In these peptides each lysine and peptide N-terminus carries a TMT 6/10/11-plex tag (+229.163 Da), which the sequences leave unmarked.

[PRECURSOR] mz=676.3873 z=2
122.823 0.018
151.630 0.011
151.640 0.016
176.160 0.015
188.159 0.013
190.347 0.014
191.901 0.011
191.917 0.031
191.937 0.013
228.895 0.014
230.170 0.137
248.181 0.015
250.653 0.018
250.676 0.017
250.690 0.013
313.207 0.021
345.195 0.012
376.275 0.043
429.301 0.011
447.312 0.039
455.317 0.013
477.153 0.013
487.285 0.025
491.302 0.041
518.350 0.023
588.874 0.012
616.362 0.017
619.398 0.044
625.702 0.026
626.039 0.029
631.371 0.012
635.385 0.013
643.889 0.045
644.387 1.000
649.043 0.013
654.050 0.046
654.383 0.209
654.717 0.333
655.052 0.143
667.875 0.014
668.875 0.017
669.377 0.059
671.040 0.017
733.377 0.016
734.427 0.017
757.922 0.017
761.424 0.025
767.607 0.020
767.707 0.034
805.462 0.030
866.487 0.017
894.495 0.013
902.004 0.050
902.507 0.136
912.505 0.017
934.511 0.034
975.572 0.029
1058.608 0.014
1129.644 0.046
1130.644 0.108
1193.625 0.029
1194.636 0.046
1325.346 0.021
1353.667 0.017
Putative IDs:
1) M[Oxidation]GIADTAAK 90%
Formula: C52[13C]8H104N12[15N]2O18S
Calculated monoisotopic mass: 1350.7583 Da
Backbone bonds with an ion: 7 of 8
Assignments: intact tag (230.170), y1 (376.275), y2-H2O (429.301), y2 (447.312), y3 (518.350), y4 (619.398), precursor-CH4SO++ (644.387), precursor-NH3++ (667.875), b5-CH4SO (669.377), b5 (733.377), y5 (734.427), y6 (805.462), b8-CH4SO (912.505), y8 (975.572)

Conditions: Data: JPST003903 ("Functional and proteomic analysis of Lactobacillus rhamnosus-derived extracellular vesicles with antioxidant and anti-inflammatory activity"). The sample was prepared from Lacticaseibacillus rhamnosus. Experimental condition: strain: BS-Pro-8 (KCTC 15876BP); material: bacterial vesicles (extracellular vesicles and cell-derived vesicles, pooled); method: TMT 6-plex, nano-LC C18, Orbitrap Exploris 480; tmt channels: extracellular vesicles and cell-derived vesicles. Proteins were subjected to digestion with trypsin. These are HCD spectra.